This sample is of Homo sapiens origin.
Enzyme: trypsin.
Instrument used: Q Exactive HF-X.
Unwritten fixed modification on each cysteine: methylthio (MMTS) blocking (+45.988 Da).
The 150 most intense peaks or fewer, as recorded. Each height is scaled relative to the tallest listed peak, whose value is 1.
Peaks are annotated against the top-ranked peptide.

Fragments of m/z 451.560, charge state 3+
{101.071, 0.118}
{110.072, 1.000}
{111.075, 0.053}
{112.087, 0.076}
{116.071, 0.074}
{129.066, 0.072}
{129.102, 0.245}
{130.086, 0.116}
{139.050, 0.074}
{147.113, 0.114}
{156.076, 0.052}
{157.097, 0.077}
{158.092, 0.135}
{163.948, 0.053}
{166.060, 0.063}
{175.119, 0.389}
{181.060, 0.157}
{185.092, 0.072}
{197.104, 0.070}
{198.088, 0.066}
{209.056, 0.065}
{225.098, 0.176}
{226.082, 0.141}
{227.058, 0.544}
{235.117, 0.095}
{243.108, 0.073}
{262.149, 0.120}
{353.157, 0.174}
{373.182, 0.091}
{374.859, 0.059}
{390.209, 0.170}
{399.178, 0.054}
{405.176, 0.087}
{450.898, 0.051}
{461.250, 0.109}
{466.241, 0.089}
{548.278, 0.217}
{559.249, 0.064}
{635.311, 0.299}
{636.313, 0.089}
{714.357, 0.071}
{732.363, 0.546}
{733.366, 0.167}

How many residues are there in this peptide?
A total of 12 residues.

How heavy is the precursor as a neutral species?
Evaluating 3 × (m/z − 1.00728) gives 1351.658 Da.

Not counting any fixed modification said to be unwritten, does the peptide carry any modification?
The answer is no.

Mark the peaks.
175.119 = y1 +R, 262.149 = y2 +S, 390.209 = y3 +Q, 461.250 = y4 +A, 548.278 = y5 +S, 635.311 = y6 +S, 732.363 = y7 +P, 243.108 = b2 +QN, 158.092 = y1-NH3, 373.182 = y3-NH3, 714.357 = y7-H2O, 225.098 = b2-H2O, 226.082 = b2-NH3, 353.157 = b3-H2O, 466.241 = b4-H2O, 101.071 = a1, 157.097 = internal PS-CO, 185.092 = internal PS, 235.117 = internal HP, 110.072 = H immonium, 112.087 = R-NH3 immonium, 111.075 = H immonium 13C, 636.313 = y6 13C, 733.366 = y7 13C

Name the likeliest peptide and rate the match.
QNQLHPSSAQSR
Confidence: confident, 99%
Other possibilities: none

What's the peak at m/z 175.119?
m/z 175.119 is labelled y1, which refers to the last residue (R), charge 1+.

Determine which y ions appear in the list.
y1, y2, y3, y4, y5, y6 and y7.

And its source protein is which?
Adenomatous polyposis coli protein (APC, P25054), residues 1228 to 1239.

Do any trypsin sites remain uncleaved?
No missed sites.